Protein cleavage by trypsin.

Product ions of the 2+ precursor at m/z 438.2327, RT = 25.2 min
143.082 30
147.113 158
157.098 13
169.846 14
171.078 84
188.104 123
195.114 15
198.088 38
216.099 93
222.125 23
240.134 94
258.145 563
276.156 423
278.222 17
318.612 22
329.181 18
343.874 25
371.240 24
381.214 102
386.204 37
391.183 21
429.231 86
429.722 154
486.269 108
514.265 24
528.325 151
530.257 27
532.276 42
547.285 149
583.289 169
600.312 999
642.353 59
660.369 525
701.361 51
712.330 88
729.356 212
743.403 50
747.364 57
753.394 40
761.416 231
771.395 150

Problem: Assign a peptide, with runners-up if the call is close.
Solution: NTIRDEK (prob. 99%)

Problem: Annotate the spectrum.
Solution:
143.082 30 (unknown)
147.113 158 (y1)
157.098 13 (unknown)
169.846 14 (unknown)
171.078 84 (unknown)
188.104 123 (a2)
195.114 15 (unknown)
198.088 38 (b2-H2O)
216.099 93 (b2)
222.125 23 (unknown)
240.134 94 (unknown)
258.145 563 (y2-H2O)
276.156 423 (y2)
278.222 17 (unknown)
318.612 22 (unknown)
329.181 18 (b3)
343.874 25 (unknown)
371.240 24 (int(TIR))
381.214 102 (y6^2)
386.204 37 (unknown)
391.183 21 (y3)
429.231 86 (parent-H2O^2)
429.722 154 (parent-NH3^2)
486.269 108 (int(TIRD))
514.265 24 (int(IRDE))
528.325 151 (unknown)
530.257 27 (y4-NH3)
532.276 42 (unknown)
547.285 149 (y4)
583.289 169 (b5-NH3)
600.312 999 (b5)
642.353 59 (y5-H2O)
660.369 525 (y5)
701.361 51 (a6)
712.330 88 (b6-NH3)
729.356 212 (b6)
743.403 50 (y6-H2O)
747.364 57 (unknown)
753.394 40 (unknown)
761.416 231 (y6)
771.395 150 (unknown)

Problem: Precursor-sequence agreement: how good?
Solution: 0.0 ppm, based on a calculated m/z of 438.2327.

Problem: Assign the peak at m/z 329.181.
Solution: m/z 329.181, ion b3, the first 3 residues (NTI), charge 1+.

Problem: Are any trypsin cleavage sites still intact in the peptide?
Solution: 1 skipped, after R4.

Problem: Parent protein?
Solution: Heat shock 70 kDa protein 3 (HSP70-3, O65719), residues 557 to 563 (other genes whose proteins hold it: 1).